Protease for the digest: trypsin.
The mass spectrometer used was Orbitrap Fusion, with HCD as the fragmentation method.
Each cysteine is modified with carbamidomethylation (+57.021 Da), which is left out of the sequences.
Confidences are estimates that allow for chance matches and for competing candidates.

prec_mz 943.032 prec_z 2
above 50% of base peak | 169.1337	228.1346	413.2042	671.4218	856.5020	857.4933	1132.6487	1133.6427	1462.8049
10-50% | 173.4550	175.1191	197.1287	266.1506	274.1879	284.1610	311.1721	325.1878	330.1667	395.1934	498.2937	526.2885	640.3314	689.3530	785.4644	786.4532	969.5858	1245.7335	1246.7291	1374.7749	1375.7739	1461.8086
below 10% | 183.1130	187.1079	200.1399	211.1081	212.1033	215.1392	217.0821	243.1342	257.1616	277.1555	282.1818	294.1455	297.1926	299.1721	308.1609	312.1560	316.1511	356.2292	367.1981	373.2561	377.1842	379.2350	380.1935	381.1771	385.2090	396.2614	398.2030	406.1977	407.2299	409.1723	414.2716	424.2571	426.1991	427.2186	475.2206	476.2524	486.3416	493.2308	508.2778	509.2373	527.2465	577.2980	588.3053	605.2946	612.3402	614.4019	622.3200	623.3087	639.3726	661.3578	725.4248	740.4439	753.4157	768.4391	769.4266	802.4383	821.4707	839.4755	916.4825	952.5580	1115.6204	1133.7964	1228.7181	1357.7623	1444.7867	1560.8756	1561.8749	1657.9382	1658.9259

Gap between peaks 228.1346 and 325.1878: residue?
It works out to 97.0532, which fits proline (P) (residue mass 97.0528).

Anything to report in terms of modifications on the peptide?
No.

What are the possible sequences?
LNPVSEIYLANGQLVVR
Probability correct: 99%

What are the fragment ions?
mz,ion
169.13,internal PV-CO
175.12,y1
187.11,internal VS
197.13,internal PV
200.14,a2
211.11,b2-NH3
212.10,internal NP
215.14,internal EI-CO
217.08,internal SE
228.13,b2
243.13,internal EI
257.16,y2-NH3
266.15,internal PVS-H2O
274.19,y2
277.16,internal IY
284.16,internal PVS
297.19,a3
299.17,internal LAN
308.16,b3-NH3
311.17,internal NPV
312.16,internal SEI-H2O
316.15,internal VSE
325.19,b3
330.17,internal SEI
356.23,y3-NH3
373.26,y3
396.26,a4
398.20,internal NPVS
406.20,internal EIY
407.23,b4-NH3
413.20,internal PVSE
424.26,b4
486.34,y4
493.23,internal SEIY
526.29,internal PVSEI
612.34,a6
614.40,y5
622.32,b6-H2O
623.31,b6-NH3
640.33,b6
671.42,y6
689.35,internal PVSEIY
725.42,a7
753.42,b7
768.44,y7-NH3
785.46,y7
839.48,y8-NH3
856.50,y8
916.48,b8
952.56,y9-NH3
969.59,y9
1115.62,y10-NH3
1132.65,y10
1133.64,y10 isotope
1228.72,y11-NH3
1245.73,y11
1246.73,y11 isotope
1357.76,y12-NH3
1374.77,y12
1375.77,y12 isotope
1444.79,y13-NH3
1461.81,y13
1462.80,y13 isotope
1560.88,y14
1561.87,y14 isotope
1657.94,y15

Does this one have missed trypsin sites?
Zero.

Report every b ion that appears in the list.
b2, b3, b4, b6, b7 and b8.